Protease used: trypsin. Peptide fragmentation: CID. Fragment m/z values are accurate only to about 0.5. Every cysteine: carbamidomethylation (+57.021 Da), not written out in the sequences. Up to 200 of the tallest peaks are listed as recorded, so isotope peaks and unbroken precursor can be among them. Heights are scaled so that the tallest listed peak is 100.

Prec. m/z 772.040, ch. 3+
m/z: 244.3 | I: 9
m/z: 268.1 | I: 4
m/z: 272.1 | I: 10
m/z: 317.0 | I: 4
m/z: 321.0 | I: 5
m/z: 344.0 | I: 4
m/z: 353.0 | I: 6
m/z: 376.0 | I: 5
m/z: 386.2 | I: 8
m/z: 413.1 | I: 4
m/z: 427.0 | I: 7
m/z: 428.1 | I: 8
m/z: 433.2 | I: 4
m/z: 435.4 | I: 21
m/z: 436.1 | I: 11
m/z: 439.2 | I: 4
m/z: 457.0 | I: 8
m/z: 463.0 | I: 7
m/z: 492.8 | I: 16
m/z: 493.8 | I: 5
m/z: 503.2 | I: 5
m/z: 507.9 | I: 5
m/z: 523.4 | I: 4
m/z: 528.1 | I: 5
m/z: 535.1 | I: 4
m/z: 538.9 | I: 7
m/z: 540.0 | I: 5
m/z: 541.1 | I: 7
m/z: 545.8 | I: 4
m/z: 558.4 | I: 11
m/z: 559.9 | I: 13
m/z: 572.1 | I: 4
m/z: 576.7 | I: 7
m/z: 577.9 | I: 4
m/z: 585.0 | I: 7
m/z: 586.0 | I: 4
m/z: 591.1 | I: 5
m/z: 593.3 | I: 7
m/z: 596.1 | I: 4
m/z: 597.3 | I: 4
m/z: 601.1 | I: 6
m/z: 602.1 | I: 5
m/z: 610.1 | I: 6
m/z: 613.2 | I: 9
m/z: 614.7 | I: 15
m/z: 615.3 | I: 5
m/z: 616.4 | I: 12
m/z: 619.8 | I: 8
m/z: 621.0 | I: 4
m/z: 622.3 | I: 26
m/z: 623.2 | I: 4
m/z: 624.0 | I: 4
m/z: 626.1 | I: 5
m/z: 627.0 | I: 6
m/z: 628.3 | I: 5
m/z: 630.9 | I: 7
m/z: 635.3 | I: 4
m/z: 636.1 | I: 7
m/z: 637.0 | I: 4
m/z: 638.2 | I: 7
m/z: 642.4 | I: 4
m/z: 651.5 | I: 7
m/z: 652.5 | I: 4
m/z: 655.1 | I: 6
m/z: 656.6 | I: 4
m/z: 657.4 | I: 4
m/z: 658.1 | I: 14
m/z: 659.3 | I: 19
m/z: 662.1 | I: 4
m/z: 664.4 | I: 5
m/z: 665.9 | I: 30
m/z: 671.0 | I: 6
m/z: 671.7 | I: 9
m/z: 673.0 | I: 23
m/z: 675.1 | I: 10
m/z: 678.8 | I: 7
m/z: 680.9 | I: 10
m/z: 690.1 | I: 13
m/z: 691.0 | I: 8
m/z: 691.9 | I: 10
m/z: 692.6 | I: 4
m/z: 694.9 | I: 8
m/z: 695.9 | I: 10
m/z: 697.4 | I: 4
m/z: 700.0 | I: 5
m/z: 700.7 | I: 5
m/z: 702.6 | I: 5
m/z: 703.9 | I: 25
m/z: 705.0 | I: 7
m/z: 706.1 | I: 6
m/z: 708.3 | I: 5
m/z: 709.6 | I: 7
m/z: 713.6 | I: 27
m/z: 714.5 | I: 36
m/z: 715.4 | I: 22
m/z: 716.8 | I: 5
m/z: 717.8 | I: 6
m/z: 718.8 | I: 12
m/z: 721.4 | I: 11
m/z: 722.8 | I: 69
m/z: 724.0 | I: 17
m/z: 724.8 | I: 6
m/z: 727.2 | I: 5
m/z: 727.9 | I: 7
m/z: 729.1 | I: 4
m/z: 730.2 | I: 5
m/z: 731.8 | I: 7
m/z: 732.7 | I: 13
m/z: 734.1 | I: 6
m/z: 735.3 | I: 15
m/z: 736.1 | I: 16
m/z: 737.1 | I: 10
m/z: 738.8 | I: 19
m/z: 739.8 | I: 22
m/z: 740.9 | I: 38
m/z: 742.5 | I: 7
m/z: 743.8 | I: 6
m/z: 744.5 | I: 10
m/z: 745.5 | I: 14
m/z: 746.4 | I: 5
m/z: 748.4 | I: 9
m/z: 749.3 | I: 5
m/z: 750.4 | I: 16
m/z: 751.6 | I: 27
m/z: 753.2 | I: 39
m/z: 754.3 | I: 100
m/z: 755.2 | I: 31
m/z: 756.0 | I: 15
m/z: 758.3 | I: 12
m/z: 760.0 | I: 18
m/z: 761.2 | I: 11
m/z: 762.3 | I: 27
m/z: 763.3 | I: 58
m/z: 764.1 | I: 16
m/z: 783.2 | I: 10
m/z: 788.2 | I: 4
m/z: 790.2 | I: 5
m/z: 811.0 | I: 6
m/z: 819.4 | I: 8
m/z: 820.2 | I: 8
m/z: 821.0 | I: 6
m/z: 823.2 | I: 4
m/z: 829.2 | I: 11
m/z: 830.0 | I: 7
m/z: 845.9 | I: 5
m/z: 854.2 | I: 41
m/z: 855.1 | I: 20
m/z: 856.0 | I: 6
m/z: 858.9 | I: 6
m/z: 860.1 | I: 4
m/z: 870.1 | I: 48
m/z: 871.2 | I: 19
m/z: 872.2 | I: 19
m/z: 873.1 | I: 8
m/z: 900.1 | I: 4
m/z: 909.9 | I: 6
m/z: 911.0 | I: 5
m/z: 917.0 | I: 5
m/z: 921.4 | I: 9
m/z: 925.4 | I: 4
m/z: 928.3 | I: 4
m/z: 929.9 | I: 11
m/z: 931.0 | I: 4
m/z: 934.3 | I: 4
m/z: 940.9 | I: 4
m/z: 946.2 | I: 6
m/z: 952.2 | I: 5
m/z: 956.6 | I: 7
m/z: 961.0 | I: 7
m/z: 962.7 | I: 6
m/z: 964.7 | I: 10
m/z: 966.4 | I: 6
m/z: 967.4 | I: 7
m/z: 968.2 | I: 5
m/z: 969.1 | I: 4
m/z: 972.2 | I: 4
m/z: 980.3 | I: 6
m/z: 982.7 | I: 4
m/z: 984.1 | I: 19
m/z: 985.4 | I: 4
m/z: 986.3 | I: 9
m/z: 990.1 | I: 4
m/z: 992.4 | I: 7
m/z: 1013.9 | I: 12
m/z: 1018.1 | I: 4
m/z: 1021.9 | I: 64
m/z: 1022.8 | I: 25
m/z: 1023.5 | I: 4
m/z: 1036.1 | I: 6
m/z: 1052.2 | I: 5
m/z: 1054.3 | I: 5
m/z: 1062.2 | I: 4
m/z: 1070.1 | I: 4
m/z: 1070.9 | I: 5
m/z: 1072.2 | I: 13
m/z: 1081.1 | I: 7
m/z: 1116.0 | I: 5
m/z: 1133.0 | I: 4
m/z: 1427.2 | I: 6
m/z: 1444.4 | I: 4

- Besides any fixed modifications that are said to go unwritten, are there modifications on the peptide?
  Modifications to report: none.

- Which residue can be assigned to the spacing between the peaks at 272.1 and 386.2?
  The difference is 114.1, which corresponds to asparagine (N), residue mass 114.0.

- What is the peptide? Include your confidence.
  SRPSLYPDVDLSNPDSNANPR
Conf.: 0.99

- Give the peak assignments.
  b2 244.3; y2 272.1; y3 386.2; b4 428.1; y9^2+ 492.8; b11^2+ 622.3; b12^2+ 665.9; b13^2+ 722.8; b14-H2O^2+ 762.3; b15^2+ 829.2; y8 870.1; y8 M+1 871.2; b17^2+ 929.9; b19^2+ 1021.9

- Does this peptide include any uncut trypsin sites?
  There are none.

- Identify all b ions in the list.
  b2, b4, b11, b12, b13, b15, b17 and b19.

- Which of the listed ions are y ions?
  y2, y3, y8 and y9.

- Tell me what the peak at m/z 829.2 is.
  m/z 829.2 is assigned as b15^2+, that is, the first 15 residues (SRPSLYPDVDLSNPD), charge 2+.